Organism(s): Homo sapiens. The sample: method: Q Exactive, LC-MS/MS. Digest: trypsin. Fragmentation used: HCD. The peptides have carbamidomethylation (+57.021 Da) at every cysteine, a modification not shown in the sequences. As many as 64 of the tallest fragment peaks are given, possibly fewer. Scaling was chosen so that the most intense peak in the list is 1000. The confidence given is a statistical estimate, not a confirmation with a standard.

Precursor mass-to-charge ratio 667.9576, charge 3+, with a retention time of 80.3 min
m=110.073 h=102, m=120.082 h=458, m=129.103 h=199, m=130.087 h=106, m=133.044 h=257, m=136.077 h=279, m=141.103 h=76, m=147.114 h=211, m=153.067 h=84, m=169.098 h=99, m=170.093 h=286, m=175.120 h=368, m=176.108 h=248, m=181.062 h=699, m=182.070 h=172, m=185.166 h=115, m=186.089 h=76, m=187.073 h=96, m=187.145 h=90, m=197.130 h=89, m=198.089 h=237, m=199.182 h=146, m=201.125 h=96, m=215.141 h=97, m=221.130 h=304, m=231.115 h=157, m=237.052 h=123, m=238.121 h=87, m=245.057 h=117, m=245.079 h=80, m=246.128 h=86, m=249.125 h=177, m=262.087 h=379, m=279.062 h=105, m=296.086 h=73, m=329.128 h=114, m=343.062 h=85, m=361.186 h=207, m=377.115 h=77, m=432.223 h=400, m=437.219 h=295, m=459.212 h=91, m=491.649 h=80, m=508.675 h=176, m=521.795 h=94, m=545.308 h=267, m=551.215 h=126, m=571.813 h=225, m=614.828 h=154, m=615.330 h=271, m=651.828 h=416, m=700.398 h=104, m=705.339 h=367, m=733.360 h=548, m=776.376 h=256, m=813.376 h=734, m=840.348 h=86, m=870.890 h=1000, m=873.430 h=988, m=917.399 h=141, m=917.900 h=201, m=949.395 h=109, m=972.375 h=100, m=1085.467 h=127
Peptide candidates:
  NM(ox)DCYCRIPACIAGER [almost certain, 99%]
Mods: oxidation on M2
Calculated mass: 2000.8325 Da
Mass error: +9.2 ppm
Bonds covered: 13 of 15
Precursor neutral mass: 2000.851 Da
Fragment annotation: 870.890 [y14++]; 873.430 [y8]; 813.376 [y13++]; 733.360 [y12++]; 651.828 [y11++]; 432.223 [y4]; 262.087 [b2]; 175.120 [y1]; 705.339 [y6]; 437.219 [y8++]; 136.077 [imm(Y)]; 545.308 [y5]; 133.044 [imm(C(cam))]; 776.376 [y7]; 198.089 [b2-CH4SO]; 571.813 [y10++]; 361.186 [y3]; 508.675 [b7++]; 329.128 [internal-PAC]; 169.098 [internal-PA]; 187.073 [internal-GE]; 377.115 [b3]; 141.103 [internal-PA-CO]